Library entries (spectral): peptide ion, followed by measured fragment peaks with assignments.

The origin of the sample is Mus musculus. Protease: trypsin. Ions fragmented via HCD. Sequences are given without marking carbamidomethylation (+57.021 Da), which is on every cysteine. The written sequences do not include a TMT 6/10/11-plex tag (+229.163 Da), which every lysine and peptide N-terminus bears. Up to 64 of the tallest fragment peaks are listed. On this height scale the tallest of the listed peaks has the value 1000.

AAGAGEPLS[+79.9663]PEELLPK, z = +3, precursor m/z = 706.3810
102.056 (I=75) = imm(E)
110.072 (I=78)
120.081 (I=83)
133.086 (I=20)
136.076 (I=20)
139.087 (I=86)
167.082 (I=68)
175.120 (I=22)
176.161 (I=21)
183.150 (I=22)
188.160 (I=21)
199.108 (I=63) = internal EP-CO
227.103 (I=130) = internal EP
230.171 (I=414) = whole tag
248.182 (I=75)
250.120 (I=22)
252.172 (I=20)
259.094 (I=17) = internal EE
273.213 (I=34) = a1
280.167 (I=61)
296.125 (I=102)
301.209 (I=26) = b1
349.223 (I=30)
356.146 (I=119) = internal PEE
372.246 (I=96) = b2
376.277 (I=246) = y1
378.143 (I=63) = internal PLS[+79.9663]
425.168 (I=73)
429.266 (I=53) = b3
469.231 (I=22) = internal PEEL
473.330 (I=1000) = y2
477.325 (I=29)
500.304 (I=76) = b4
506.263 (I=65)
508.794 (I=36)
517.799 (I=36)
518.299 (I=94)
531.794 (I=70)
532.295 (I=92)
557.326 (I=117) = b5
586.417 (I=115) = y3
587.808 (I=22)
596.318 (I=27)
596.817 (I=62)
635.306 (I=20)
658.375 (I=174) = a6
660.838 (I=38)
661.340 (I=75)
672.986 (I=21)
686.369 (I=697) = b6
700.500 (I=21)
783.419 (I=28) = b7
896.502 (I=35) = b8
965.524 (I=104) = b9-H3PO4
1683.319 (I=22)
Match confidence: 99%